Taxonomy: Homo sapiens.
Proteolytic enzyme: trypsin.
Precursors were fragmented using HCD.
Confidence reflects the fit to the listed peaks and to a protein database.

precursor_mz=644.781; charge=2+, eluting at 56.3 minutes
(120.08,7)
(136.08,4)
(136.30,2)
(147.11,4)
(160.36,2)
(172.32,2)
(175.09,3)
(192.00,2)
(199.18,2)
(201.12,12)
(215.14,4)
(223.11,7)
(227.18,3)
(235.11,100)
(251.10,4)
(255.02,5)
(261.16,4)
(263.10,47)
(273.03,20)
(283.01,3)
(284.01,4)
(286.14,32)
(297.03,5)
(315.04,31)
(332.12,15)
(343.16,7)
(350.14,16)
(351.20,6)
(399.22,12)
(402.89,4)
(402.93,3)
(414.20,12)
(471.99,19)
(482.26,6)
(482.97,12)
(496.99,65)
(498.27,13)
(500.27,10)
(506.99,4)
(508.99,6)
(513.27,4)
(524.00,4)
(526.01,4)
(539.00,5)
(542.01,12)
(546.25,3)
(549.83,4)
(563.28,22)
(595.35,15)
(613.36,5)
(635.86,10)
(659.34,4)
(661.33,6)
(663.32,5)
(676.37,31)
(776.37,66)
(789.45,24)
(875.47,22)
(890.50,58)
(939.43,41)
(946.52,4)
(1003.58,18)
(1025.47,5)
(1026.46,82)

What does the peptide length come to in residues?
10 residues long.

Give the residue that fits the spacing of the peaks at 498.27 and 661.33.
The gap comes to 163.06. The residue that fits is tyrosine (Y), residue mass 163.06.

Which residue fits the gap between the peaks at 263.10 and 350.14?
The residue mass of serine (S) is 87.03, which matches the gap of 87.04.

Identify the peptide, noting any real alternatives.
{"DFSYN(deam)YFGFK": "99%"}

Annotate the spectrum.
m/z 120.08: immonium F
m/z 136.08: immonium Y
m/z 147.11: y1
m/z 223.11: internal SY-CO
m/z 235.11: a2
m/z 251.10: internal SY
m/z 263.10: b2
m/z 332.12: b3-H2O
m/z 350.14: b3
m/z 351.20: y3
m/z 498.27: y4
m/z 661.33: y5
m/z 776.37: y6
m/z 939.43: y7
m/z 1026.46: y8

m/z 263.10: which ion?
The ion observed at m/z 263.10 is b2. It represents the first 2 residues (DF), charge 1+.

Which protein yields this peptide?
Ribonucleoside-diphosphate reductase large subunit (RRM1, P23921), residues 140 to 149.

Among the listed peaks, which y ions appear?
y1, y3, y4, y5, y6, y7 and y8.